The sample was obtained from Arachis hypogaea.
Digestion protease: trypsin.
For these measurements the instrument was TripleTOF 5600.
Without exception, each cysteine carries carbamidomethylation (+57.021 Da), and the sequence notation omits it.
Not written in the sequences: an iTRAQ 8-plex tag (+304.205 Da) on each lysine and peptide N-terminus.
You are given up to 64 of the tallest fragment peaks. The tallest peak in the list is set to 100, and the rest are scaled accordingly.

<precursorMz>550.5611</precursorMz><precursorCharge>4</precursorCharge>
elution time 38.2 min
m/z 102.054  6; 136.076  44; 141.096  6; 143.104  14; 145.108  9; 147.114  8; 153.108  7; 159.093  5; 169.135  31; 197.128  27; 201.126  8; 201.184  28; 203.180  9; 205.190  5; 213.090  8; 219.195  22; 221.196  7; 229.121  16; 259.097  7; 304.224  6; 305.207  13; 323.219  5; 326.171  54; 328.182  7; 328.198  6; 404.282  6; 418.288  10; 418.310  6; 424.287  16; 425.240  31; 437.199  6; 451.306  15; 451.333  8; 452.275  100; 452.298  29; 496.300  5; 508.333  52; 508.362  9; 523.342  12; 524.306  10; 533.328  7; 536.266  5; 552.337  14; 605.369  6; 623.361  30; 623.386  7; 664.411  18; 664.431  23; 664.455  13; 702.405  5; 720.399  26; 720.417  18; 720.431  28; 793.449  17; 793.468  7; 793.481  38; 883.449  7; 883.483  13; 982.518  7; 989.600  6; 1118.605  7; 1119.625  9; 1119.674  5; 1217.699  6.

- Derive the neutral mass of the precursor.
  By the relation M = (m/z − 1.00728) × 4, M is 2198.215 Da.

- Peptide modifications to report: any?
  No reportable modification.

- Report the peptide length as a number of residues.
  It has 14 residues.

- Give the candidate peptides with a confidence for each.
  FVIEPVEVVYPDGK
Confidence: 0.99

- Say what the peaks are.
  y2 = 508.333, y3 = 623.361, y4 = 720.417, y5 = 883.483, b1 = 452.275, b3 = 664.431, b4 = 793.481, b6 = 989.600, b8 = 1217.699, y4-18 = 702.405, a1 = 424.287, internal EPV = 326.171, internal PVEV = 425.240, internal PVEVV = 524.306, imm. E = 102.054, imm. Y = 136.076

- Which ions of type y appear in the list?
  y2, y3, y4 and y5.

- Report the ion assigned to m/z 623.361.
  At m/z 623.361: y3, corresponding to the last 3 residues (DGK), charge 1+.

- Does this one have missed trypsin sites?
  None present.

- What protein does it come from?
  phenylalanine--tRNA ligase (Ahy_A01g000278, A0A445EJS6), residues 285 to 298 (shared; other genes: 1).